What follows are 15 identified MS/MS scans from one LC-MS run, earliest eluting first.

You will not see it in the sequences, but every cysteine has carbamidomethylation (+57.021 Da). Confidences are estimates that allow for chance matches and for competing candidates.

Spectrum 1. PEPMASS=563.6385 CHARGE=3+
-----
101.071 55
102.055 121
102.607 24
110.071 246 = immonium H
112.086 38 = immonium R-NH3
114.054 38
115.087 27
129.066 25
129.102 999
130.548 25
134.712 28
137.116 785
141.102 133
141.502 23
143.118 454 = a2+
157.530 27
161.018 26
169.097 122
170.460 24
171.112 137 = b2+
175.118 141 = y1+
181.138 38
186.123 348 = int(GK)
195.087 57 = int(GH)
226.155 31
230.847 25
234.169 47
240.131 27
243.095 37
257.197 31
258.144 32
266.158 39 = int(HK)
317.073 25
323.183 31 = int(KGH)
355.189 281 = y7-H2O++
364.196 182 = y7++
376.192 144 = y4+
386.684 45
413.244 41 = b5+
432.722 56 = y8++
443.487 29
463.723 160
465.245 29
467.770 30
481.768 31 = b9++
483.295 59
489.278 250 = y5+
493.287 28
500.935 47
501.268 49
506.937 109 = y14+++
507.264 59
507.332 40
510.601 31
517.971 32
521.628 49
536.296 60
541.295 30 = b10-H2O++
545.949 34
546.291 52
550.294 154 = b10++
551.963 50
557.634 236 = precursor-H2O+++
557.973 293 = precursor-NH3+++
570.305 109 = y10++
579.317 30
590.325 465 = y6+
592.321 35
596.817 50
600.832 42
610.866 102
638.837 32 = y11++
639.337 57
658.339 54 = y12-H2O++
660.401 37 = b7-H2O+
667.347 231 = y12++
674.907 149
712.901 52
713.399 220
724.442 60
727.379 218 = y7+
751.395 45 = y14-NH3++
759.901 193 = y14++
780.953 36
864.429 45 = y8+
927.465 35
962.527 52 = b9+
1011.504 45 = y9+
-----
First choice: GLGKGHKFHHTIGGSR
Confidence in the match: 0.99
Molecular formula: C74H117N27O19

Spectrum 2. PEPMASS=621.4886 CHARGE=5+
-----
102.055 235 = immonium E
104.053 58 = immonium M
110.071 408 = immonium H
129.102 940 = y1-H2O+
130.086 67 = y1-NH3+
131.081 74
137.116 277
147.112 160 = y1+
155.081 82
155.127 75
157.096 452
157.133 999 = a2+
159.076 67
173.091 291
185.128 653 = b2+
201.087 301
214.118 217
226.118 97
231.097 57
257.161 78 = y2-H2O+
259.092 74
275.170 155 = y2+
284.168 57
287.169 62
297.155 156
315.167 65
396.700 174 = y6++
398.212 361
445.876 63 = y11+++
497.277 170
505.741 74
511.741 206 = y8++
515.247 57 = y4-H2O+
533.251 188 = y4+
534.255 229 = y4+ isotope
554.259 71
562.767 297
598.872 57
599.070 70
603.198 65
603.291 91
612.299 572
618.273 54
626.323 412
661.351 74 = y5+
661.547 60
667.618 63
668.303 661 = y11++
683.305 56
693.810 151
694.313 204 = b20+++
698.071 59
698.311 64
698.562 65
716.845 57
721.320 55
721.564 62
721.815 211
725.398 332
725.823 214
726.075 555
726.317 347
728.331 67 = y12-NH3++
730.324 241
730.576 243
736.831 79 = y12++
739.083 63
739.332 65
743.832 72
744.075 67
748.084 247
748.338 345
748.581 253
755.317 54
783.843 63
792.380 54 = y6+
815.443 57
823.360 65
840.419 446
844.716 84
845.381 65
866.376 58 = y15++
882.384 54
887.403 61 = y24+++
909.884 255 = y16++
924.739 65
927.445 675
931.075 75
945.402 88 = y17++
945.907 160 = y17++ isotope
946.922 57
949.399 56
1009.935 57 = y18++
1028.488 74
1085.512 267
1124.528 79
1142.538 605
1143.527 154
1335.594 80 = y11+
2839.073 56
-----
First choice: LAEEENKAKAEASSGDHPTDTEMKEEQK at M+1
Confidence in the match: 0.85
Molecular formula: C126H204N36O53S

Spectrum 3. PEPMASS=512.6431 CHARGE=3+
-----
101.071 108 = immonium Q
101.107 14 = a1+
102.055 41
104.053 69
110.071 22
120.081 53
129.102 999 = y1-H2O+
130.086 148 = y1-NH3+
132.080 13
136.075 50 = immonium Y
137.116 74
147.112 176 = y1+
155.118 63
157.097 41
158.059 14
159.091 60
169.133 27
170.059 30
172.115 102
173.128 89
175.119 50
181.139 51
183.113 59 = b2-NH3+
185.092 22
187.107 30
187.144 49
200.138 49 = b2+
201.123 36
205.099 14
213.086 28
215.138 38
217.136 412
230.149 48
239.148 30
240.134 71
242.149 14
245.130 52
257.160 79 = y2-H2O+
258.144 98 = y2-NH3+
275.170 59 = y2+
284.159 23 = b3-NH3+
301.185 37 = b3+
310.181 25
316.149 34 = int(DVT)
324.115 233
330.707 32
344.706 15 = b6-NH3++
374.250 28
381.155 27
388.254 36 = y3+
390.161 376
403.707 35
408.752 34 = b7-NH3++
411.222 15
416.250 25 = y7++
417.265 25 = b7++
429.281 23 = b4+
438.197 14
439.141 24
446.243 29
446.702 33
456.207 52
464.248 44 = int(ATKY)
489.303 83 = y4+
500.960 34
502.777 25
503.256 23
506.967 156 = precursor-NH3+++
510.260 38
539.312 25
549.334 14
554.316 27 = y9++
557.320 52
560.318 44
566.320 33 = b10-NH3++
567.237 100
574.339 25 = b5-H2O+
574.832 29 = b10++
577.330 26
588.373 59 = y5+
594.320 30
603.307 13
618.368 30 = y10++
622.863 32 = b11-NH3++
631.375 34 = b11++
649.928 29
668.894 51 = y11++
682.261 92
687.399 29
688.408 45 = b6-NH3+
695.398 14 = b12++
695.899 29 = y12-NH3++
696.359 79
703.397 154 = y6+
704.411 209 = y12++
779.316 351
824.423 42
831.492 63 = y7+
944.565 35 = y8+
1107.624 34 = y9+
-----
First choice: KATKYLKDVTLQK
Confidence in the match: 0.99
Molecular formula: C70H122N18O20

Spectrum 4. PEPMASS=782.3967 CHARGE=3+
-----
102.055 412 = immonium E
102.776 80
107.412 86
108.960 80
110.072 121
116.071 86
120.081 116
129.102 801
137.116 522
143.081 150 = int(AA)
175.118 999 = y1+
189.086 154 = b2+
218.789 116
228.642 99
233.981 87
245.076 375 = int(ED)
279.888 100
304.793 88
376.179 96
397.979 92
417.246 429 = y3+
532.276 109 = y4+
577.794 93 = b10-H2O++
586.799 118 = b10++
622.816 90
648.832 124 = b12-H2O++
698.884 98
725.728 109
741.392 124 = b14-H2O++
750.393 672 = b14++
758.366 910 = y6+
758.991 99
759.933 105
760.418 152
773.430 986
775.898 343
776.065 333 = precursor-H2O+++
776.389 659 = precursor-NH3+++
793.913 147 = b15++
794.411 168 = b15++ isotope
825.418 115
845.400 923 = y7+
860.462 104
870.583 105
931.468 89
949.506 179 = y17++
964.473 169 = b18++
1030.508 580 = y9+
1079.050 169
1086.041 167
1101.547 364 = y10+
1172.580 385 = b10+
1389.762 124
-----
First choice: STEEARKELQAAGKSPEDLER at M+1
Confidence in the match: 0.90
Molecular formula: C96H162N30O38

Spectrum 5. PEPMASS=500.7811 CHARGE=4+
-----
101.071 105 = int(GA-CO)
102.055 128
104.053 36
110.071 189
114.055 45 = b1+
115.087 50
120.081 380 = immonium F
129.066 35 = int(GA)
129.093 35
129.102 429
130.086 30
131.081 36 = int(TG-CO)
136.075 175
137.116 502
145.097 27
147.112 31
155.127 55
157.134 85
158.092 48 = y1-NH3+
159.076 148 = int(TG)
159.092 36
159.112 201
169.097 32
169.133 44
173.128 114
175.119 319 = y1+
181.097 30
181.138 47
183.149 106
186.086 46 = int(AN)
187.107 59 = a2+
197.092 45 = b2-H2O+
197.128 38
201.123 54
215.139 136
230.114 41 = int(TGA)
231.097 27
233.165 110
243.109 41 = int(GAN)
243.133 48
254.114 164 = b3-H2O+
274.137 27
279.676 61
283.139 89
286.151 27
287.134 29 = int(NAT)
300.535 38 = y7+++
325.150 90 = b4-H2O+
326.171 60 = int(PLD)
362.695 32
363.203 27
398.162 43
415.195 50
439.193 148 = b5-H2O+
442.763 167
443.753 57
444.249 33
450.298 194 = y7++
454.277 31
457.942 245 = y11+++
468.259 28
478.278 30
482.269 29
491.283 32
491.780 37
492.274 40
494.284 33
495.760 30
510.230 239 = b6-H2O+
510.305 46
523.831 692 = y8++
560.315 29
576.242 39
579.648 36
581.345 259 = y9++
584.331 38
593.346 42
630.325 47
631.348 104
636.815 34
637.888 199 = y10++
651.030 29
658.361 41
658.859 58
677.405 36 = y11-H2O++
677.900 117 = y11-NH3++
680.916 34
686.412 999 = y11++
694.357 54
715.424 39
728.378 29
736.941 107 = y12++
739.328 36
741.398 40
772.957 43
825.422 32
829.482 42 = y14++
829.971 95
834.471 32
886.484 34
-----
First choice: (+42.01)-ATGANATPLDFPSKKRKR
Confidence in the match: 0.99
Molecular formula: C87H146N28O26

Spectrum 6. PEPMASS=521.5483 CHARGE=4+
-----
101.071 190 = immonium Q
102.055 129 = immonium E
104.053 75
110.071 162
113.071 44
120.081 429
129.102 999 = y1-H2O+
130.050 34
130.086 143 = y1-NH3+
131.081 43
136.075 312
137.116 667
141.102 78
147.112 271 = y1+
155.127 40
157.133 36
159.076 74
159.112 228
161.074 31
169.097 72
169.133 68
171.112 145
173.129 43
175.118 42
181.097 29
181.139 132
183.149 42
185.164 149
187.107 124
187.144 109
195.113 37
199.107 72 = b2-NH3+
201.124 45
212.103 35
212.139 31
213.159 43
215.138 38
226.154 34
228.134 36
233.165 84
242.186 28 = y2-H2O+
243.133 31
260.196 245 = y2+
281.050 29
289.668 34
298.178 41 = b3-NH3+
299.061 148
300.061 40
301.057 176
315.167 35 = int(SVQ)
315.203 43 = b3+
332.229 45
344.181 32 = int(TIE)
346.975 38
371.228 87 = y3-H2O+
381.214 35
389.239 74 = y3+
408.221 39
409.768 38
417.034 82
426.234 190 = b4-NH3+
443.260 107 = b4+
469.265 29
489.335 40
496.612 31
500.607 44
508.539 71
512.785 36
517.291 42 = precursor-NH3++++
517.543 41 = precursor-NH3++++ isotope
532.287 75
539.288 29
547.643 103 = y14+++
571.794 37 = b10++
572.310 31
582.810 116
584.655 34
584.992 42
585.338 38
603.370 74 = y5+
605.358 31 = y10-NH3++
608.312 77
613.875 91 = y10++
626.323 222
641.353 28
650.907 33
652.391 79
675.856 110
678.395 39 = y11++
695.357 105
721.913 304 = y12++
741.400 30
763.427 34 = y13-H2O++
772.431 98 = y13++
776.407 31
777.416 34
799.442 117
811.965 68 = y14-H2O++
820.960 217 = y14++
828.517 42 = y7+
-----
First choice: KSVQPTSEERIPKTIEIK
Confidence in the match: 0.99
Molecular formula: C91H159N25O30

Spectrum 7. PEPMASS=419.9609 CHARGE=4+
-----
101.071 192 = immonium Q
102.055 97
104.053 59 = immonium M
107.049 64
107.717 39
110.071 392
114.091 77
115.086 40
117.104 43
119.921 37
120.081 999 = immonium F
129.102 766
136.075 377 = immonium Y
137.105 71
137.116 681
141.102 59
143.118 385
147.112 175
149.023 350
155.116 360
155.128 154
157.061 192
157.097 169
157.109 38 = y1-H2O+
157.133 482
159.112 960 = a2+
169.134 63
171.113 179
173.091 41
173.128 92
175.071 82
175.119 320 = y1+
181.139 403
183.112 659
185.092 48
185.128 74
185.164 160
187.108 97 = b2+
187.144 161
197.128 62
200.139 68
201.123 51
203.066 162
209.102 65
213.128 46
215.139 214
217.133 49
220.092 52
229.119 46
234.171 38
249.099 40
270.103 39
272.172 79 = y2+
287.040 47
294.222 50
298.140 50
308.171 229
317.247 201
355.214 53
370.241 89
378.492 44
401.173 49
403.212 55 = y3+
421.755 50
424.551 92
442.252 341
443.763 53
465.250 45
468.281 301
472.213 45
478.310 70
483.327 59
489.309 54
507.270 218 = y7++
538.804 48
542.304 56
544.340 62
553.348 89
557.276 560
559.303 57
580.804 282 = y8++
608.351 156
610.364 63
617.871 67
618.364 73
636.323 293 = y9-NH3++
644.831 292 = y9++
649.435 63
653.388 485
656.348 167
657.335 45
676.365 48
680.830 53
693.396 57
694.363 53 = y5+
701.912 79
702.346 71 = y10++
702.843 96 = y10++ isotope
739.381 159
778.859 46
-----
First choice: SVSDQFYRYKMPR
Confidence in the match: 0.99
Molecular formula: C75H113N21O21S

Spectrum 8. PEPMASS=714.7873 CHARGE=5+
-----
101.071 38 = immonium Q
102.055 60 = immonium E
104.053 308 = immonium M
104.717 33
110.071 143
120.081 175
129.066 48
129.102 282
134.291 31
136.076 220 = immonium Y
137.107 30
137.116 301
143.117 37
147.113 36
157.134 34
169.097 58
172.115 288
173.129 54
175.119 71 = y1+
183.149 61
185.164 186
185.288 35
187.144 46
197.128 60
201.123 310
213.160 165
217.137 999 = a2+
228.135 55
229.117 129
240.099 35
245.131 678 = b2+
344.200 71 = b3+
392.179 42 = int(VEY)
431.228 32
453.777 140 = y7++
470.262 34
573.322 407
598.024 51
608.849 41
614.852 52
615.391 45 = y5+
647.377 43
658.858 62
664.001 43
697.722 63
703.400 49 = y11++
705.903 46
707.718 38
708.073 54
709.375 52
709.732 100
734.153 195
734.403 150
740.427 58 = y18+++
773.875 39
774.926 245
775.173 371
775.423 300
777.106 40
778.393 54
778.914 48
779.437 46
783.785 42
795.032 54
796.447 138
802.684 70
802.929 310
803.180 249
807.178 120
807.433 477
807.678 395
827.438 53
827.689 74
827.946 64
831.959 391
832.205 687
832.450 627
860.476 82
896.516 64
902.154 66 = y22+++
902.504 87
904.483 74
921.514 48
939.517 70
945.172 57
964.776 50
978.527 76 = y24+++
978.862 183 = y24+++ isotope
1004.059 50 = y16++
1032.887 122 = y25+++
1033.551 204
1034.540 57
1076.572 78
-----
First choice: MLVEYTQNQKDVLSEKEKKLEEYKQKLAR at M+1
Confidence in the match: 0.90
Molecular formula: C157H262N42O50S

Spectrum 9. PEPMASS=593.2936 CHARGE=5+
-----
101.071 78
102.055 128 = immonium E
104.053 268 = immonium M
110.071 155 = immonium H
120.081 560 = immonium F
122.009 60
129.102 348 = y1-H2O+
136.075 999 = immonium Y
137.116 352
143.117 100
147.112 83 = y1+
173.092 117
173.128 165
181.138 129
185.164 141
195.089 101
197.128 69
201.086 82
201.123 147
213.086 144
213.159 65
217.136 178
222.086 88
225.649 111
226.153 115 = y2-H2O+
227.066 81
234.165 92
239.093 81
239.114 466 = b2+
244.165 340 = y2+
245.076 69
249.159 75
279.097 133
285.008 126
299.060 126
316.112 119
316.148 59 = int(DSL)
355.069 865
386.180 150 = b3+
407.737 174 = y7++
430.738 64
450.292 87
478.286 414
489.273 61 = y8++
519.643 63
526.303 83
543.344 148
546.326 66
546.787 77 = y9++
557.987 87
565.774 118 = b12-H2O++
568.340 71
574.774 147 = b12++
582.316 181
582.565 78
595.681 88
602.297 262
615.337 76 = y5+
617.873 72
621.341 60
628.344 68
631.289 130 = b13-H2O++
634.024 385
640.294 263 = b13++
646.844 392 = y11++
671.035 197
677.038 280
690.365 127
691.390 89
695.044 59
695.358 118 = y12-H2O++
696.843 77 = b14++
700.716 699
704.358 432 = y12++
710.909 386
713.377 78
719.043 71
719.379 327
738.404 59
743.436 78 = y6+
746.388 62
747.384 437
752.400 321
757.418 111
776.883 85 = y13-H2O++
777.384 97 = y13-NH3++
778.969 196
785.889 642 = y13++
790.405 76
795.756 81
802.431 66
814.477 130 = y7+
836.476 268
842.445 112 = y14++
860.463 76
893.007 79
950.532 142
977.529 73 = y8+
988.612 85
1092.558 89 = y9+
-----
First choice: THFGGGKTTGFGMIYDSLDYAKKNEPK
Confidence in the match: 0.99
Molecular formula: C133H200N34O41S

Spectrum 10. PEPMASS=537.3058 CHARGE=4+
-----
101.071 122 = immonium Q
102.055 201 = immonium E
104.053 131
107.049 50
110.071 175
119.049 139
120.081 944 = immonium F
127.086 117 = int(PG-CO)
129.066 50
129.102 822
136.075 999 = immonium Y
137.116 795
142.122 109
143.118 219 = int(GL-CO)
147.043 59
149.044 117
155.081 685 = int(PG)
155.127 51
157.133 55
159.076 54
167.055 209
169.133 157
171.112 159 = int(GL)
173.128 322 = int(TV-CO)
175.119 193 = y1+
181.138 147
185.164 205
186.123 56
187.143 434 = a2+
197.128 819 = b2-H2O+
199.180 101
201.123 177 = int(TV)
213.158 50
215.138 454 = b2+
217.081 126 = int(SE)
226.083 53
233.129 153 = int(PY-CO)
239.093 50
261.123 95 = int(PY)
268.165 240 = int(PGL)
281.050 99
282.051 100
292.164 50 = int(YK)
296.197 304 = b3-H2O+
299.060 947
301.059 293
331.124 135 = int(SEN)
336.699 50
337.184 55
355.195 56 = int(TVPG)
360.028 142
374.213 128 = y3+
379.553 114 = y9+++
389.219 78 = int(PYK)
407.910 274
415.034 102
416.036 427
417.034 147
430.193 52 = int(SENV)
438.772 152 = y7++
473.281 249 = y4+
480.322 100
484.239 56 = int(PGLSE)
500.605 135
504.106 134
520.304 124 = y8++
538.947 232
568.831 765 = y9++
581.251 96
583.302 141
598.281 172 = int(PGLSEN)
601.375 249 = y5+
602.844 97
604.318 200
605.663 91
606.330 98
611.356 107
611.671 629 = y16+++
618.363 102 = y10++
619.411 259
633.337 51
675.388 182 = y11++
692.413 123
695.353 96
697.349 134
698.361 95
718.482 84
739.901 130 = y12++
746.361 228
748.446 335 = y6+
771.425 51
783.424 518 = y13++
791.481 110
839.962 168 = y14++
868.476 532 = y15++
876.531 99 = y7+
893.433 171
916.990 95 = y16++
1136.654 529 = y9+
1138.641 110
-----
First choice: LTVPGLSENVPYKFKVQAR
Confidence in the match: 0.99
Molecular formula: C99H160N26O27

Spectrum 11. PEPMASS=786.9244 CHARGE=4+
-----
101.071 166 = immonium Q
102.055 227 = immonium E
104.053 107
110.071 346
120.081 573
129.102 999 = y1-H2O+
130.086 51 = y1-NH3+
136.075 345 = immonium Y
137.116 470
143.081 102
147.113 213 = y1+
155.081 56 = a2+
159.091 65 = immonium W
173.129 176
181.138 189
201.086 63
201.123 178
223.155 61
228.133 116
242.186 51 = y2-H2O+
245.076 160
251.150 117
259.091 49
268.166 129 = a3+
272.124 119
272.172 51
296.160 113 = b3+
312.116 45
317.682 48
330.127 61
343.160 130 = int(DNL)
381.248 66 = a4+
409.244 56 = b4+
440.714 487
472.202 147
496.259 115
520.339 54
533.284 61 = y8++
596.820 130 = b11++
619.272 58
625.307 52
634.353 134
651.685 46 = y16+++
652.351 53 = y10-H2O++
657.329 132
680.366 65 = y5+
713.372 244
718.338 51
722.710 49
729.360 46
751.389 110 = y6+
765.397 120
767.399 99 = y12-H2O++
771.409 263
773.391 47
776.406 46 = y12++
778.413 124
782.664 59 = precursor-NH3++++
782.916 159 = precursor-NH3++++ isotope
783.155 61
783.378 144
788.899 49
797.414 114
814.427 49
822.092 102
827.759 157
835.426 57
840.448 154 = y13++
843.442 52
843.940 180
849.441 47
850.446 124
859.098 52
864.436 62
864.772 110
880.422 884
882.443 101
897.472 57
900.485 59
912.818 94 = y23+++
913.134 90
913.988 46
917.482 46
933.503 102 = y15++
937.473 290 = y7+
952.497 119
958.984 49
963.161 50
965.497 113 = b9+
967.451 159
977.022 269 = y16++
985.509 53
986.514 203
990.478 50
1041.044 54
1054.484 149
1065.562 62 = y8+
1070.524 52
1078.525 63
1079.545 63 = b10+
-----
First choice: (-17.03)-QALLKQGQDNLSSVKETQKKWAEQYLK
Confidence in the match: 0.99
Molecular formula: C140H226N38O44

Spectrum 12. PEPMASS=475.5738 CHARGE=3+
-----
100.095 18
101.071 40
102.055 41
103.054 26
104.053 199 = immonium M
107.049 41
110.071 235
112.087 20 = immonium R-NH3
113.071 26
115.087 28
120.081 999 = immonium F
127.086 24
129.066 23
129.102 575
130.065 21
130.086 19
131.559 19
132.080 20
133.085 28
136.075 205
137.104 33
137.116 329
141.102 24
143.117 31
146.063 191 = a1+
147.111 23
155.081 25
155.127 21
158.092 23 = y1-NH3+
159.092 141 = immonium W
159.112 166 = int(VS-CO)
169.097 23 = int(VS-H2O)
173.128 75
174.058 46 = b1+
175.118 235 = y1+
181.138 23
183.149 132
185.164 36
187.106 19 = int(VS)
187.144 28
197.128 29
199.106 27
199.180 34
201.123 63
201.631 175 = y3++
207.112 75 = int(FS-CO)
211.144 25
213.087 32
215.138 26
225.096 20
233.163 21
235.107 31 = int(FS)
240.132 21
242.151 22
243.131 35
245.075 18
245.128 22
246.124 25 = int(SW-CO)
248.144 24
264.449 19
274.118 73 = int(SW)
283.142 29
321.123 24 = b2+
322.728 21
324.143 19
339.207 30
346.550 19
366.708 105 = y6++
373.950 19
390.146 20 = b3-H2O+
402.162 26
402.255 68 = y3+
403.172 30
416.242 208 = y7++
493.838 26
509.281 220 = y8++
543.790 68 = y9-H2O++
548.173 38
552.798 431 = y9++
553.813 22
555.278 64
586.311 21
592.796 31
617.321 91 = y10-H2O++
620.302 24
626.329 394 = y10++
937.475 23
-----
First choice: (+42.01)-MFSWVSKDARR
Confidence in the match: 0.99
Molecular formula: C63H97N19O17S

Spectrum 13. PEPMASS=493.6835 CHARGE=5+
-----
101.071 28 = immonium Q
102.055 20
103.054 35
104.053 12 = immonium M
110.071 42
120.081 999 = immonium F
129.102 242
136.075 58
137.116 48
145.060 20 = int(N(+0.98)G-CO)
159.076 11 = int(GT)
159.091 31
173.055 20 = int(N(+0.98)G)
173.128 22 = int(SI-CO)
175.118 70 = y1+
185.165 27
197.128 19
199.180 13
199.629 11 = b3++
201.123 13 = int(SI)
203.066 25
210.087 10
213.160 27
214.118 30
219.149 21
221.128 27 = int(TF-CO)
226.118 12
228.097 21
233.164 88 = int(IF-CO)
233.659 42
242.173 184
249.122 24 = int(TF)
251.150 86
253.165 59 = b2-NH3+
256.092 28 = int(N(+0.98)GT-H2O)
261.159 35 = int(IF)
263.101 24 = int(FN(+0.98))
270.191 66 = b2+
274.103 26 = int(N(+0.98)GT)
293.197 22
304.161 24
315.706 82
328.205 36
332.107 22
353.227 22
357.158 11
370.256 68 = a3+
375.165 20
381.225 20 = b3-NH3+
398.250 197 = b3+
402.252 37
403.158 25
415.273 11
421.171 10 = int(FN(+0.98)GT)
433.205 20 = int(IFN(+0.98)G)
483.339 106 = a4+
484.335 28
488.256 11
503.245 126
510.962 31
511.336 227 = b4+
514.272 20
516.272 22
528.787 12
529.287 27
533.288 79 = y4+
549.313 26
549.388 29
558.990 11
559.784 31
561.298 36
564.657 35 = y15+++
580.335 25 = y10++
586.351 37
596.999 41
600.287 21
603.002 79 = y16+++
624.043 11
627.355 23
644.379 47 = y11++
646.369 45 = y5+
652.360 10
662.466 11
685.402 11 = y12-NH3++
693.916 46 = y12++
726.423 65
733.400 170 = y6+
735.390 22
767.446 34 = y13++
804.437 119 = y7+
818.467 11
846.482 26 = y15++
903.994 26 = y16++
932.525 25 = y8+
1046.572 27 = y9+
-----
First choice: LRQIFN(+0.98)GTFVKLNKASINMLR
Confidence in the match: 0.98
Molecular formula: C111H186N32O29S

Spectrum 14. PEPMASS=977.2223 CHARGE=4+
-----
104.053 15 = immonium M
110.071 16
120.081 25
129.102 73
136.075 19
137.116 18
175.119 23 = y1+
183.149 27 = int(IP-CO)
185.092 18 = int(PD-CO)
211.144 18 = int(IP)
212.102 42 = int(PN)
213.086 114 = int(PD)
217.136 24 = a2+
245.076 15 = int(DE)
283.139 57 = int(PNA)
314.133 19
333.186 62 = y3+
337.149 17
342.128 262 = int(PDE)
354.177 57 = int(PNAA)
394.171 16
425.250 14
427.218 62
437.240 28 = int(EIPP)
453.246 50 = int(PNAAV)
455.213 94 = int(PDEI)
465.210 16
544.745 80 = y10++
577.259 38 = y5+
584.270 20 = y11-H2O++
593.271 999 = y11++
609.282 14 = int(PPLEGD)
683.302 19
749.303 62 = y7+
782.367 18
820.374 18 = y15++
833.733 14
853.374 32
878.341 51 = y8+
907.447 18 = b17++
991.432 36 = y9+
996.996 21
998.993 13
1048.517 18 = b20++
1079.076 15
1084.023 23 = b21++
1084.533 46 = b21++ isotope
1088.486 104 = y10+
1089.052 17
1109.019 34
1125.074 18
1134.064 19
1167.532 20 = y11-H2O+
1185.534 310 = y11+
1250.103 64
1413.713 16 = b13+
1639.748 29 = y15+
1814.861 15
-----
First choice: MIKLGLGIDEDEVAAEEPNAAVPDEIPPLEGDEDASR at M+1
Confidence in the match: 0.90
Molecular formula: C166H266N42O64S

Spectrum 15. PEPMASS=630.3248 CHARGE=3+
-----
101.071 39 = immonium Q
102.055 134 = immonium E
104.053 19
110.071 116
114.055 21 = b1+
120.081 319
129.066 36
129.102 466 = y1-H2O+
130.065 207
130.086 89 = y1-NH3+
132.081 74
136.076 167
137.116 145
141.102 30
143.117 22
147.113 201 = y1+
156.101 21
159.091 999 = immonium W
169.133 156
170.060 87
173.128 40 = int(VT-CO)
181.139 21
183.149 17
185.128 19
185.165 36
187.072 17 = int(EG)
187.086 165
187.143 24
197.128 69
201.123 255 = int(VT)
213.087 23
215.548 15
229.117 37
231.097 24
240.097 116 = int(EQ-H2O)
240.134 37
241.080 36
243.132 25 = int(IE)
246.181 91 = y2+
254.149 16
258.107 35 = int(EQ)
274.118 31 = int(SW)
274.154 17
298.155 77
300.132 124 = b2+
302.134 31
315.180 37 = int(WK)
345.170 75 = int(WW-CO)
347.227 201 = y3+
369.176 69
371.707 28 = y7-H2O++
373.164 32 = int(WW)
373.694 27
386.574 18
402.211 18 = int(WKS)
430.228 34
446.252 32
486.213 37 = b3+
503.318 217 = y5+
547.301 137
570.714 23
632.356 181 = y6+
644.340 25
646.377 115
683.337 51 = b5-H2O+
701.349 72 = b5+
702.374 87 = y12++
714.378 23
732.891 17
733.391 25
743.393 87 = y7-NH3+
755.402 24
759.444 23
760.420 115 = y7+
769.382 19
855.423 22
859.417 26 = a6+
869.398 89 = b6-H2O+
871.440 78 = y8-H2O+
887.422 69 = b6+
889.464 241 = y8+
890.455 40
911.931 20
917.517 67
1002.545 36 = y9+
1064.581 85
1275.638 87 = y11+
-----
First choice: (+42.01)-AWWKSWIEQEGVTVK
Confidence in the match: 0.99
Molecular formula: C90H129N21O24

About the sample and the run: The sample comes from Homo sapiens. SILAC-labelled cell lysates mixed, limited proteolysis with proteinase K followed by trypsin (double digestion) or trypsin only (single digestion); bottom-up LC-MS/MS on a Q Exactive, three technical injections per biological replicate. Sample details: material: cell lysate; method: SILAC, Q Exactive; silac pair: MCF-10A vs MCF-7. Proteins were proteolysed with trypsin. Peptides were fragmented with HCD.